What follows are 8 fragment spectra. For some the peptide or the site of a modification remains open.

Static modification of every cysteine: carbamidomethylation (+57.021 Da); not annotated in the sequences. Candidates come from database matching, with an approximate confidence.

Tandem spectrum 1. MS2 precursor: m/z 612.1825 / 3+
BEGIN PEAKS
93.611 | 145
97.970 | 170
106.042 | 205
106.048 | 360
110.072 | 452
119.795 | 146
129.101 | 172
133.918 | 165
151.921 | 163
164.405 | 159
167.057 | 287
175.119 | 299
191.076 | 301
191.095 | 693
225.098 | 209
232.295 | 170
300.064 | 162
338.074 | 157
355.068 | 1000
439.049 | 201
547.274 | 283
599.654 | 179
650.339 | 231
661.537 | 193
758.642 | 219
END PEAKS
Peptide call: not identified

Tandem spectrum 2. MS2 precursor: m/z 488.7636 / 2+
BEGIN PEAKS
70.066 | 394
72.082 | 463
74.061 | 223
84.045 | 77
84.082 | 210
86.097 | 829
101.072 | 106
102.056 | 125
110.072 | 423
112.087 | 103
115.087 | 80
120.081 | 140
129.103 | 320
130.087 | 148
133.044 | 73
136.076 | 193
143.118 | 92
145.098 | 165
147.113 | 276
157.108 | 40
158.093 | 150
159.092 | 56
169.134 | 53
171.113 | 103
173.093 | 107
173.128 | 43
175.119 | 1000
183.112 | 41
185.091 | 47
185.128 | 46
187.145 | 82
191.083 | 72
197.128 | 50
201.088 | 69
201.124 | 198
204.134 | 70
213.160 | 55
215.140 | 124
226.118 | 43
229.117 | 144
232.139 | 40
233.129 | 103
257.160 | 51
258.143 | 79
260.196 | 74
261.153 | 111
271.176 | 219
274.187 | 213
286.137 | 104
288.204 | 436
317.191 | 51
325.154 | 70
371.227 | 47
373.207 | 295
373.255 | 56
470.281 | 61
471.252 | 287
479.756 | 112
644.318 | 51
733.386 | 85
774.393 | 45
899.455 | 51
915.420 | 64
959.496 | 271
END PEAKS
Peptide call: unknown

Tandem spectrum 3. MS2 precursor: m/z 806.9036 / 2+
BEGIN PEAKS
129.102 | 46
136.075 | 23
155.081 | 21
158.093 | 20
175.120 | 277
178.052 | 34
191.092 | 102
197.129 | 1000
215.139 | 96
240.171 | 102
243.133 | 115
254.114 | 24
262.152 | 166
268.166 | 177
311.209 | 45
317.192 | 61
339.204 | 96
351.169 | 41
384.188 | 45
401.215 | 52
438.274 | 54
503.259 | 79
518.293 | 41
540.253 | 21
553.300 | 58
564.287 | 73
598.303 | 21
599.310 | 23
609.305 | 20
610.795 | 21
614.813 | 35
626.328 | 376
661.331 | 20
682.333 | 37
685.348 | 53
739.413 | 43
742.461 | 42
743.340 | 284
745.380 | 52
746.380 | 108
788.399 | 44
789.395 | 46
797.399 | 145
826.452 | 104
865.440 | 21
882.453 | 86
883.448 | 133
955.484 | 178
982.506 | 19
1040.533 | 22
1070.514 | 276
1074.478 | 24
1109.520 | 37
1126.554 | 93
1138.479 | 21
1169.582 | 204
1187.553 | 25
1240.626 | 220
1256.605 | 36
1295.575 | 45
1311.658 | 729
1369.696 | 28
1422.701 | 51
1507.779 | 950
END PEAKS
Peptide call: none found

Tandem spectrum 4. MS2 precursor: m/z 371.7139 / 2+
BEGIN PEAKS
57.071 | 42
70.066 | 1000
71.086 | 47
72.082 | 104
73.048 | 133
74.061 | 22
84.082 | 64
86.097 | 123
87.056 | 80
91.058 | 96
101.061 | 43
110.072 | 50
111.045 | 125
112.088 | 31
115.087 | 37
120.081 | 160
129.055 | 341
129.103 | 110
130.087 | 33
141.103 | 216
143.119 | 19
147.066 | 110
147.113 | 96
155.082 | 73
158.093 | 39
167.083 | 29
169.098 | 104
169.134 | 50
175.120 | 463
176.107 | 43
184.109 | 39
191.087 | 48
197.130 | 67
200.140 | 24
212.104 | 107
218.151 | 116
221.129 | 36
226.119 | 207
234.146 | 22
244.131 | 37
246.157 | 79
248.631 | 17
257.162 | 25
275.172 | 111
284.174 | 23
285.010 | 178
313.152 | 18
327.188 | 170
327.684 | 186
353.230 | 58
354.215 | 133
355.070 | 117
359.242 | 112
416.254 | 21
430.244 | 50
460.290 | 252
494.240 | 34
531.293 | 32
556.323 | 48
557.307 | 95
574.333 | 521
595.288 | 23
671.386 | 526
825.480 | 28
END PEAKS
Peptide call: APNTLAR (confidence 95%)
PTMs: none | Calculated monoisotopic mass: 741.4133 Da
Interpreted peaks: {"immonium P": 70.066, "immonium T": 74.061, "immonium L/I": 86.097, "immonium N": 87.056, "immonium R-NH3": 112.088, "a2": 141.103, "y1-NH3": 158.093, "b2": 169.098, "y1": 175.120, "int(PN-CO)": 184.109, "int(PN)": 212.104, "y2": 246.157, "int(PNT)": 313.152, "y6-H2O^2+": 327.188, "y6-NH3^2+": 327.684, "y3": 359.242, "y4": 460.290, "y5-H2O": 556.323, "y5-NH3": 557.307, "y5": 574.333, "y6": 671.386}

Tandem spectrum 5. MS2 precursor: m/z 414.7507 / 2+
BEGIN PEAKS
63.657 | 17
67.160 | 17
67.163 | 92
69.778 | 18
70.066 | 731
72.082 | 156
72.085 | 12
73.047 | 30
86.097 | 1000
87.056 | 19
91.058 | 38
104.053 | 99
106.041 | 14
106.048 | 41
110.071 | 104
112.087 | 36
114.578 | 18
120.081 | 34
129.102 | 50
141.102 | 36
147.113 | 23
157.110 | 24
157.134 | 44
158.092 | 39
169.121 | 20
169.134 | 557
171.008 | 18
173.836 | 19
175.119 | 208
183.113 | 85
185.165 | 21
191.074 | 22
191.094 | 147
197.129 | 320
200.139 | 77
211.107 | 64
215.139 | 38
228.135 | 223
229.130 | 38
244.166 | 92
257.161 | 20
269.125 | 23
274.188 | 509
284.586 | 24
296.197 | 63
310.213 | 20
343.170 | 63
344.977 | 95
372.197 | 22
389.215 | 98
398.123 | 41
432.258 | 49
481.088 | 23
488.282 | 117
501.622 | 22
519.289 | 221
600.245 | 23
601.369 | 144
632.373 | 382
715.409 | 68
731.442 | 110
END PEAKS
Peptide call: LNLVDVR (confidence 95%)
PTMs: none | Calculated monoisotopic mass: 827.4865 Da
Interpreted peaks: {"immonium V": 72.082, "immonium L/I": 86.097, "immonium N": 87.056, "immonium R-NH3": 112.087, "y1-H2O": 157.110, "y1-NH3": 158.092, "y1": 175.119, "a2": 200.139, "b2-NH3": 211.107, "b2": 228.135, "y2-NH3": 257.161, "y2": 274.188, "y3": 389.215, "y4": 488.282, "y5": 601.369, "y6": 715.409}

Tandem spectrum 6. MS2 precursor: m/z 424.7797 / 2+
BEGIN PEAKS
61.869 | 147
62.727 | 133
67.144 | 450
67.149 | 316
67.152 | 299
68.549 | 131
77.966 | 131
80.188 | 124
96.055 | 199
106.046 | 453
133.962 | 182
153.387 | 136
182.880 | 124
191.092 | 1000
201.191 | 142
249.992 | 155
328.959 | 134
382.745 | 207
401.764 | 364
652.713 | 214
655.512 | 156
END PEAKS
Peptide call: not identified

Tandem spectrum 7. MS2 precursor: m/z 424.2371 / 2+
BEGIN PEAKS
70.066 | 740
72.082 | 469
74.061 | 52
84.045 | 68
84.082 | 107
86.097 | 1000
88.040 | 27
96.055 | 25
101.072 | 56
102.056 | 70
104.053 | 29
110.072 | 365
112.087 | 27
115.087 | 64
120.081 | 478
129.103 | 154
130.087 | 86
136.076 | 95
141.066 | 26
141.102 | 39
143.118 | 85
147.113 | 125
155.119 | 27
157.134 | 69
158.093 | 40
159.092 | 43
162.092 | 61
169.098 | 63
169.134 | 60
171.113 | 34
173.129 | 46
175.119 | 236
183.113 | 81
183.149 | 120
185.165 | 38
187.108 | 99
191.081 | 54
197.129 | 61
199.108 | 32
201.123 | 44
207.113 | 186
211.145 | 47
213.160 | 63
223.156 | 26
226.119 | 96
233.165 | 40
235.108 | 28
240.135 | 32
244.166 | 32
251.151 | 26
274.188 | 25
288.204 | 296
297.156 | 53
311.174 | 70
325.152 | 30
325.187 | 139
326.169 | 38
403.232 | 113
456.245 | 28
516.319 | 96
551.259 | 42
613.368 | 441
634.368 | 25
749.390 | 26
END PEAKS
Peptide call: FSPIDLR (confidence 70%); else something else (confidence 30%)
Interpreted peaks: {"immonium P": 70.066, "immonium L/I": 86.097, "immonium D": 88.040, "immonium R-NH3": 112.087, "immonium F": 120.081, "y1-NH3": 158.093, "y1": 175.119, "int(PI-CO)": 183.149, "a2": 207.113, "int(PI)": 211.145, "b2": 235.108, "y2": 288.204, "y3": 403.232, "y4": 516.319, "y5": 613.368}

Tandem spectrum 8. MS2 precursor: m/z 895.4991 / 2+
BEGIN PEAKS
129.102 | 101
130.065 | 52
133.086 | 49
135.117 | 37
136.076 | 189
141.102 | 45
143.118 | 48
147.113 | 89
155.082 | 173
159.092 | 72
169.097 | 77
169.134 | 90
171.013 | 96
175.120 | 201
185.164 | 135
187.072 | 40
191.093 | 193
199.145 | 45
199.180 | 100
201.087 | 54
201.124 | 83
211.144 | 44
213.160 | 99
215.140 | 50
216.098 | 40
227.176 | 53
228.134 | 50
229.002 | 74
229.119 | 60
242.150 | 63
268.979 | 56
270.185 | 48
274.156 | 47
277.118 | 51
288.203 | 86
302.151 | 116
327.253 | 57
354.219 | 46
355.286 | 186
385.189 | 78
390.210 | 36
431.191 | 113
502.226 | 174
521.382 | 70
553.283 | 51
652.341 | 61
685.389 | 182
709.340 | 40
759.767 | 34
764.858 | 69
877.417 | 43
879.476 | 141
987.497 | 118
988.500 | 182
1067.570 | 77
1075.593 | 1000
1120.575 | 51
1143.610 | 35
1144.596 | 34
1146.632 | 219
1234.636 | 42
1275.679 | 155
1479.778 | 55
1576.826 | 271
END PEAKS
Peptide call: not identified

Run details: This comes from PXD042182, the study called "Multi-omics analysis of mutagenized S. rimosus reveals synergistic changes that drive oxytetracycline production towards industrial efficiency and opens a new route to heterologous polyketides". The sample was obtained from Streptomyces rimosus subsp. rimosus. Cleavage enzyme: trypsin. Spectra from Q Exactive HF. Fragment peaks have been charge-reduced to 1+ wherever their charge could be determined.